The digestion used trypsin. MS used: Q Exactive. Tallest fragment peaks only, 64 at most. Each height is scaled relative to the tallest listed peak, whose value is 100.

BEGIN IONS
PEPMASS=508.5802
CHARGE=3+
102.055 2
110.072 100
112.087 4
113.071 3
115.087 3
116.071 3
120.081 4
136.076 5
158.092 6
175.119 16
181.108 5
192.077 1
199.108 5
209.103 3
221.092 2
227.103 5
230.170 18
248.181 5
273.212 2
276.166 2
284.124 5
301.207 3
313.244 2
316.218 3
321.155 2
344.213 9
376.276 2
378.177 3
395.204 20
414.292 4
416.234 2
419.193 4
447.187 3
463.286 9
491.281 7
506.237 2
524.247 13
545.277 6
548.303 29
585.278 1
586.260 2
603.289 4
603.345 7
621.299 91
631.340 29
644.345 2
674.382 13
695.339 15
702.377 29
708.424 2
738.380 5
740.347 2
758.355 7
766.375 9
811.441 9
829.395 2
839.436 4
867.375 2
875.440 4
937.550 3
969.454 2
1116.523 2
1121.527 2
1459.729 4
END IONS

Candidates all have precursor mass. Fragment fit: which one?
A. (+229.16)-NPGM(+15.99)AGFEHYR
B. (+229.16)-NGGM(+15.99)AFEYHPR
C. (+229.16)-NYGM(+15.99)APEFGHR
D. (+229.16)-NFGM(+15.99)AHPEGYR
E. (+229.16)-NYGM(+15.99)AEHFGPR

D
The b and y ion matches total 2 for A, 2 for B, 2 for C, 11 for D and 2 for E.

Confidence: 0.99
Peak identities: 102.055 imm(E) | 110.072 imm(H) | 112.087 imm(R-NH3) | 120.081 imm(F) | 136.076 imm(Y) | 158.092 y1-NH3 | 175.119 y1 | 181.108 int(AH-CO) | 199.108 int(PE-CO) | 209.103 int(AH) | 221.092 int(GY) | 227.103 int(PE) | 230.170 whole tag | 284.124 int(PEG) | 316.218 a1 | 321.155 y2-NH3 | 344.213 b1 | 378.177 y3-NH3 | 395.204 y3 | 447.187 int(PEGY) | 463.286 a2 | 491.281 b2 | 506.237 y4-H2O | 524.247 y4 | 548.303 b3 | 603.289 y5-H2O | 621.299 y5 | 631.340 b4-CH4SO | 695.339 b4 | 702.377 b5-CH4SO | 738.380 a5 | 740.347 y6-H2O | 758.355 y6 | 766.375 b5 | 829.395 y7 | 839.436 b6-CH4SO | 969.454 y9-CH4SO | 1116.523 y10-CH4SO